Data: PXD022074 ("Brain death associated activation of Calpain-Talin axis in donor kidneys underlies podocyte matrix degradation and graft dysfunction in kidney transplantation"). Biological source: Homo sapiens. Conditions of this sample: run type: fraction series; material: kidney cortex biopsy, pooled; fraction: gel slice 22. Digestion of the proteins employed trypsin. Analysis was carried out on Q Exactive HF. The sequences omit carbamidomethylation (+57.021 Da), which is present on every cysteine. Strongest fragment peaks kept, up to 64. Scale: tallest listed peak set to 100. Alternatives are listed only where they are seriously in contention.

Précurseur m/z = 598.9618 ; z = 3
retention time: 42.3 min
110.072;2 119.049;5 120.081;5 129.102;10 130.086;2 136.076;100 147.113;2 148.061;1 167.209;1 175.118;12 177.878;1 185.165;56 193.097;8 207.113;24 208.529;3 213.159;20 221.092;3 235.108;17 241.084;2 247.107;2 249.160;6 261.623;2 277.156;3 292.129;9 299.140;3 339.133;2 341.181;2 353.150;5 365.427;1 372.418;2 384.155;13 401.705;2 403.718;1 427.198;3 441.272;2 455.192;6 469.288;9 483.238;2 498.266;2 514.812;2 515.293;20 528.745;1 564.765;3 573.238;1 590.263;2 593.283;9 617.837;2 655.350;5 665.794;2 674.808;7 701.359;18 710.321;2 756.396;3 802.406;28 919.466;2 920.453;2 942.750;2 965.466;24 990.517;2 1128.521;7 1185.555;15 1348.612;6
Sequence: VLYAYGYYTGEPS(fo)KR 0.85
Modifications: formylation on S13; Calculated monoisotopic mass: 1793.8625 Da; Matched intensity: 82%; Bond coverage: 10 of 14; Source protein: Glutathione S-transferase 3, mitochondrial (MGST3, O14880); Protein's organism: Homo sapiens; Precursor neutral mass: 1793.864 Da
Annotated peaks:
110.072;2 [unknown] 119.049;5 [unknown] 120.081;5 [unknown] 129.102;10 [unknown] 130.086;2 [unknown] 136.076;100 [immonium Y] 147.113;2 [unknown] 148.061;1 [unknown] 167.209;1 [unknown] 175.118;12 [y1] 177.878;1 [unknown] 185.165;56 [a2] 193.097;8 [int YG-CO] 207.113;24 [int YA-CO] 208.529;3 [unknown] 213.159;20 [b2] 221.092;3 [int YG] 235.108;17 [int YA] 241.084;2 [unknown] 247.107;2 [unknown] 249.160;6 [int LY-CO] 261.623;2 [unknown] 277.156;3 [int LY] 292.129;9 [int AYG] 299.140;3 [unknown] 339.133;2 [unknown] 341.181;2 [int PS(fo)K] 353.150;5 [unknown] 365.427;1 [unknown] 372.418;2 [unknown] 384.155;13 [int YGY] 401.705;2 [y7(2+)] 403.718;1 [unknown] 427.198;3 [unknown] 441.272;2 [unknown] 455.192;6 [int YAYG] 469.288;9 [unknown] 483.238;2 [y8(2+)] 498.266;2 [y4-NH3] 514.812;2 [unknown] 515.293;20 [y4] 528.745;1 [unknown] 564.765;3 [y9(2+)] 573.238;1 [unknown] 590.263;2 [unknown] 593.283;9 [y10(2+)] 617.837;2 [unknown] 655.350;5 [unknown] 665.794;2 [y11-H2O(2+)] 674.808;7 [y11(2+)] 701.359;18 [y6] 710.321;2 [y12(2+)] 756.396;3 [unknown] 802.406;28 [y7] 919.466;2 [unknown] 920.453;2 [unknown] 942.750;2 [unknown] 965.466;24 [y8] 990.517;2 [unknown] 1128.521;7 [y9] 1185.555;15 [y10] 1348.612;6 [y11]